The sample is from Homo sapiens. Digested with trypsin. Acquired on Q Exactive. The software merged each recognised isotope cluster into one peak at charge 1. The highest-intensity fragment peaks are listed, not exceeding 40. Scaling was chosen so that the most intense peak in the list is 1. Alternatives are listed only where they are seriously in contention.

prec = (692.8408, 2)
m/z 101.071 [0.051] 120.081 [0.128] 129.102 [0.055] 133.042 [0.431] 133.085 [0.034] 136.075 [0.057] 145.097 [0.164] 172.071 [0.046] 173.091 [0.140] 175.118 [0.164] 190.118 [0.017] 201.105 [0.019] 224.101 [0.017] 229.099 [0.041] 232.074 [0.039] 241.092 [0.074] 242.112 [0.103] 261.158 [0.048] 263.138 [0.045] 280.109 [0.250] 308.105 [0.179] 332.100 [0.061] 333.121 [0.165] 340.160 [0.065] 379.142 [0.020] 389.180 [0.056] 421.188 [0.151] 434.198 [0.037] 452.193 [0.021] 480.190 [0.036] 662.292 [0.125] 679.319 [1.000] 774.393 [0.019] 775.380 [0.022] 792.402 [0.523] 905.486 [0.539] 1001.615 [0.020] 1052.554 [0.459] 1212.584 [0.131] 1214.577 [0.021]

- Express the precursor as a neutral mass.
  It comes to 1383.667 Da, via (m/z − 1.00728) × 2.

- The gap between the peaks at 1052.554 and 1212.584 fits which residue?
  Spacing 160.030 -> cysteine (C) with carbamidomethylation, residue mass 160.031.

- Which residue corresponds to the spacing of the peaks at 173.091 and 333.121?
  The observed gap, 160.030, agrees with the residue mass of cysteine (C) with carbamidomethylation, 160.031.

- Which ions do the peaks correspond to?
  F immonium	120.081
C(cam) immonium	133.042
a(2)	145.097
b(2)	173.091
y(1)	175.118
int PM-CO	201.105
int PM	229.099
int AC(cam)	232.074
int FL	261.158
int C(cam)F-CO	280.109
int C(cam)F	308.105
b(3)	333.121
y(5)^2	340.160
int AC(cam)F	379.142
int C(cam)FL	421.188
y(3)-NH3	434.198
a(4)	452.193
b(4)	480.190
y(5)-NH3	662.292
y(5)	679.319
y(6)-H2O	774.393
y(6)-NH3	775.380
y(6)	792.402
y(7)	905.486
y(8)	1052.554
y(9)	1212.584

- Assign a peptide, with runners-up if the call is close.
  TAC(cam)FLLPMFER
Confidence in the match: high, 99%

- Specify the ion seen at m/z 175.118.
  For m/z 175.118, the assignment is y(1): the last residue (R), charge 1+.

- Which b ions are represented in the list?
  b2, b3 and b4.

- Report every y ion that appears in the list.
  y1, y5, y6, y7, y8 and y9.

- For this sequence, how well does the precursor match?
  We calculate m/z 692.8412, so the error is -0.6 ppm.